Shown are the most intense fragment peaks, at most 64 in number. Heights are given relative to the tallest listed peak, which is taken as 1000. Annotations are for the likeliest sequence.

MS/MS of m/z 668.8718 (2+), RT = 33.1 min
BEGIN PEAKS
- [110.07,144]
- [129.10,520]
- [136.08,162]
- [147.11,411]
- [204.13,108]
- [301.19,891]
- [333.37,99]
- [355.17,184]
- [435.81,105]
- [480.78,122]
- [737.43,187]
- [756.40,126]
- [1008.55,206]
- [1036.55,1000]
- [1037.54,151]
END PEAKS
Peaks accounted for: 129.10: y1-H2O | 147.11: y1 | 204.13: y2 | 301.19: y3 | 355.17: b3 | 737.43: b7 | 756.40: y8 | 1008.55: a10 | 1036.55: b10
Match: [+26.0157]-RGDIIGVQGNPGK (confidence 85%)
Monoisotopic mass: 1335.7259 Da
Explained intensity: 82%
Bond coverage: 6 of 12
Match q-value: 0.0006
Source protein: Lysine--tRNA ligase (KARS1, Q15046)
Species: Homo sapiens
Observed mass: 1335.729 Da

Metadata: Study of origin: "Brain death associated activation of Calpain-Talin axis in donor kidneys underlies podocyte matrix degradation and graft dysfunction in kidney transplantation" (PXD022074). Species: Homo sapiens. Sample details: run type: fraction series; material: kidney cortex biopsy, pooled; fraction: gel slice 10. Proteins were proteolysed with trypsin. Measurements were performed with Q Exactive HF as the instrument.